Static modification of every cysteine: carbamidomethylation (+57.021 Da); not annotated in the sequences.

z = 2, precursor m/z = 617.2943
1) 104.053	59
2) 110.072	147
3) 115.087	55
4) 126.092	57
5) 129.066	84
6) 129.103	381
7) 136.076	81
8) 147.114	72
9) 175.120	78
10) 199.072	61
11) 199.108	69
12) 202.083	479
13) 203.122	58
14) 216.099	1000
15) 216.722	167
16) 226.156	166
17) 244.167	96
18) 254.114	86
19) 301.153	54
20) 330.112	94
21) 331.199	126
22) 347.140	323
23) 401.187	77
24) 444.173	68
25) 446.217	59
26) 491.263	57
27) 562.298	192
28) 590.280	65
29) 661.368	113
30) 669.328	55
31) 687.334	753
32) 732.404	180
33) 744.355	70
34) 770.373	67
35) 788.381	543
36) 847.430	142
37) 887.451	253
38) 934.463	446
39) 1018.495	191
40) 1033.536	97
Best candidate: TNMVTPGSDSPK (confidence 0.99)
Modifications: none
Theoretical neutral mass: 1232.5707 Da
Precursor mass error: +2.7 ppm
Intensity explained: 53%
Cleavages seen: 7 of 11
From protein: fructose-bisphosphate aldolase (LOC100274515, B6SSU6)
Residues: 229-240
Residues whose order the peaks leave open: T1-N2, V4-T5, G7-D9
Matched peaks:
147.114	y1
244.167	y2
331.199	y3
590.280	y6
687.334	y7
887.451	y9
1018.495	y10
216.099	b2
347.140	b3
129.103	y1-18
226.156	y2-18
669.328	y7-18
199.072	b2-17
330.112	b3-17
199.108	TP internal
444.173	PGSDS internal
104.053	immonium M

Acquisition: Sample from Zea mays. The sample: strain: Qingnong-11; material: young leaves; time: four-leaf stage; setting: greenhouse, 25 °C; extract: anti-malonyllysine antibody enrichment of tryptic peptides. Digest: trypsin. Acquisition details: instrument Q Exactive Plus, fragmentation HCD.